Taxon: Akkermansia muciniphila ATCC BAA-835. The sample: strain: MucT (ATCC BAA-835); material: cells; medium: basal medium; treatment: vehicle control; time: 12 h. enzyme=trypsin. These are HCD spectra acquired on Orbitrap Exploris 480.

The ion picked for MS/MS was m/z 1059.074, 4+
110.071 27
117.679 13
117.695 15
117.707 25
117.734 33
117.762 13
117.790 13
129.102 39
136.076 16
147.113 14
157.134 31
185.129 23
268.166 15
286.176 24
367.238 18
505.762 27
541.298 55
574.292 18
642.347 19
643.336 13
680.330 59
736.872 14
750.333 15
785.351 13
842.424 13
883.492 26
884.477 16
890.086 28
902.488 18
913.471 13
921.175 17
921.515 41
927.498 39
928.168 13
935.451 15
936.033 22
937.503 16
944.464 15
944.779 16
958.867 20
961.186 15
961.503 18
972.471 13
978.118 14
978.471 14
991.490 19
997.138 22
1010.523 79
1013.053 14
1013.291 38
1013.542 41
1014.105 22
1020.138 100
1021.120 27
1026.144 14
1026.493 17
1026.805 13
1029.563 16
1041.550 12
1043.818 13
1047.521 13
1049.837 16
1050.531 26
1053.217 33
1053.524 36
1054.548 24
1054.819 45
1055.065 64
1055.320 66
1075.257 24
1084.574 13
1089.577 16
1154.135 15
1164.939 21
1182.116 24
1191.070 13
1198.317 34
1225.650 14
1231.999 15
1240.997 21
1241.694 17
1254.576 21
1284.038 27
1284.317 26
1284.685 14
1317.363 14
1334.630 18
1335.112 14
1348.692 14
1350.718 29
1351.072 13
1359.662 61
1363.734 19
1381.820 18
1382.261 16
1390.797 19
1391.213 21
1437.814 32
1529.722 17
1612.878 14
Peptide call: AITVEEVNKLAKEIFGKGEHLNLNILPDHPAAETPPAEK, 0.90
Modified residues: none | Chemical formula: C190H306N50O59 | Share of listed intensity explained: 42% | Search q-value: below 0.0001 | Protein match: Peptidase M16 domain protein (Amuc_0576, B2UPD6) | Organism: Akkermansia muciniphila | Order taken from the database: A1-I2, V4-E6, V7-K17, G18-L21, N22-N24, P27-D28, A32-E33, P35-E38
Identified fragments: 147.113 is y1 +K | 541.298 is y5 | 642.347 is y6 +T | 842.424 is y8 +AE | 913.471 is y9 +A | 1010.523 is y10 +P | 505.762 is y10²⁺ | 574.292 is y11²⁺ +H | 1359.662 is y13 +PD | 680.330 is y13²⁺ | 736.872 is y14²⁺ +L | 1182.116 is y22²⁺ | 185.129 is b2 +AI | 286.176 is b3 +T | 643.336 is b6 +VEE | 936.033 is b17²⁺ | 1154.135 is b21²⁺ | 883.492 is b24³⁺ +NLN | 921.175 is b25³⁺ +I | 1437.814 is b26²⁺ +L | 958.867 is b26³⁺ | 1029.563 is b28³⁺ +PD | 1075.257 is b29³⁺ +H | 129.102 is y1-H2O | 268.166 is b3-H2O | 367.238 is b4-H2O | 157.134 is a2 | 1054.548 is prec-H2O⁴⁺ | 1054.819 is prec-NH3⁴⁺ | 110.071 is immonium H | 921.515 is b25³⁺ isotope | 1055.065 is prec-NH3⁴⁺ isotope | 1055.320 is prec-NH3⁴⁺ 2nd isotope